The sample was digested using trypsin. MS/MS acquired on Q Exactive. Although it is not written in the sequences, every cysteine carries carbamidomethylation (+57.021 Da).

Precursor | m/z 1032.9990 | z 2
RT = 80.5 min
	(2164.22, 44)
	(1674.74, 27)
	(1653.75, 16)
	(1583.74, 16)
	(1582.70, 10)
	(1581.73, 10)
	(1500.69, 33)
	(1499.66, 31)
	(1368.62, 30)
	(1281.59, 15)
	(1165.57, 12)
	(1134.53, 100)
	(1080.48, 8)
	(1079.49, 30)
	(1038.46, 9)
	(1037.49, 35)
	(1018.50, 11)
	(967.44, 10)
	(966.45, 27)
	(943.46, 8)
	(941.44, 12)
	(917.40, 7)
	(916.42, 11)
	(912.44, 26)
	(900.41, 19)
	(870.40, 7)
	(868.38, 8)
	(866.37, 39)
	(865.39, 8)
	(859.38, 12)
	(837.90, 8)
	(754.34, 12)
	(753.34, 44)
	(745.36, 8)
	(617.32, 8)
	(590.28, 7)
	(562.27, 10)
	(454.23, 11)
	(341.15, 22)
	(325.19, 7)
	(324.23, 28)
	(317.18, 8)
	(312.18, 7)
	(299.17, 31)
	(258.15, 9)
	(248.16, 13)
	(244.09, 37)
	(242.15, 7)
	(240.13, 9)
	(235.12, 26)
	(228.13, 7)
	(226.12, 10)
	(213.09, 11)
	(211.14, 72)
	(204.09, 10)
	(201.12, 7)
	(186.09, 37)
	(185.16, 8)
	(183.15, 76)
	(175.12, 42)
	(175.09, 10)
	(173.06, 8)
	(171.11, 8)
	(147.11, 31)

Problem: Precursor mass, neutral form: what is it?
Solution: 2063.983 Da, where the mass equals 2 times (m/z − 1.00728).

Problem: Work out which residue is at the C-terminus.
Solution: K, that is, lysine.

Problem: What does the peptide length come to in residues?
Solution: Its length is 18 residues.

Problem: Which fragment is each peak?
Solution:
m/z 147.11: y1
m/z 590.28: y5
m/z 753.34: y6
m/z 900.41: y7
m/z 1037.49: y8
m/z 1134.53: y9
m/z 1281.59: y10
m/z 1368.62: y11
m/z 1499.66: y12
m/z 1165.57: b11
m/z 837.90: b15(2+)
m/z 258.15: y2-H2O
m/z 226.12: internal GAP
m/z 324.23: internal PII

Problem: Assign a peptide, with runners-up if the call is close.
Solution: NGAPIIMSFPHFYQADEK
Probability: 0.95

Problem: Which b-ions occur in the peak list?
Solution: b11 and b15.